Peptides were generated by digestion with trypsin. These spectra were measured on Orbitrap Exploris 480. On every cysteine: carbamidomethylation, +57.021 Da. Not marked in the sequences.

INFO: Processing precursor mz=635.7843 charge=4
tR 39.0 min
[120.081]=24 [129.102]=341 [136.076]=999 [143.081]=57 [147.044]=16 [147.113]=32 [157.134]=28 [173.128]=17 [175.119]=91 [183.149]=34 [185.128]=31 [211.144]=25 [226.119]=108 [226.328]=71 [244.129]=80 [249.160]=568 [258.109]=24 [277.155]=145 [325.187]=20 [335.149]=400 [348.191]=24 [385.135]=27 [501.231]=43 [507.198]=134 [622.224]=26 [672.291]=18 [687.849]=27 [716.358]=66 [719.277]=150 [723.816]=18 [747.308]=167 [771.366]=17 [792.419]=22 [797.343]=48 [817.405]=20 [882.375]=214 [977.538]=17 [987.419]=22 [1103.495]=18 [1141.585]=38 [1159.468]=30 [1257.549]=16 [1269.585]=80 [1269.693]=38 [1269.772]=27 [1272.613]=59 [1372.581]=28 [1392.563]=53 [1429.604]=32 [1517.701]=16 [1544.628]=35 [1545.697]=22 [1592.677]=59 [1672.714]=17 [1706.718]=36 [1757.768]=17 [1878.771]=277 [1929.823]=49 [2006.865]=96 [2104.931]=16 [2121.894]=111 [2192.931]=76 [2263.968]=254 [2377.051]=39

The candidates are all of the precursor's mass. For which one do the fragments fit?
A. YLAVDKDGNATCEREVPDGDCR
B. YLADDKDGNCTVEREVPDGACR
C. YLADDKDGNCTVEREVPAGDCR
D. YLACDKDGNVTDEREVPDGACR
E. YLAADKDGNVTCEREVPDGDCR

Best fit: E
Number of matched b and y ions: 13 for A, 8 for B, 9 for C, 8 for D and 19 for E.

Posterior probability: 99%
Identified fragments:
| m/z | ion |
|---|---|
| 175.119 | y1 |
| 335.149 | y2 |
| 507.198 | y4 |
| 622.224 | y5 |
| 719.277 | y6 |
| 1103.495 | y9 |
| 1392.563 | y11 |
| 747.308 | y12 2+ |
| 1592.677 | y13 |
| 1706.718 | y14 |
| 882.375 | y15 2+ |
| 1878.771 | y16 |
| 2006.865 | y17 |
| 2121.894 | y18 |
| 2192.931 | y19 |
| 2263.968 | y20 |
| 2377.051 | y21 |
| 277.155 | b2 |
| 348.191 | b3 |
| 249.160 | a2 |
| 143.081 | internal AA |
| 157.134 | internal LA-CO |
| 185.128 | internal LA |
| 244.129 | internal DK |
| 258.109 | internal AAD |
| 385.135 | internal PDGD |
| 136.076 | Y immonium |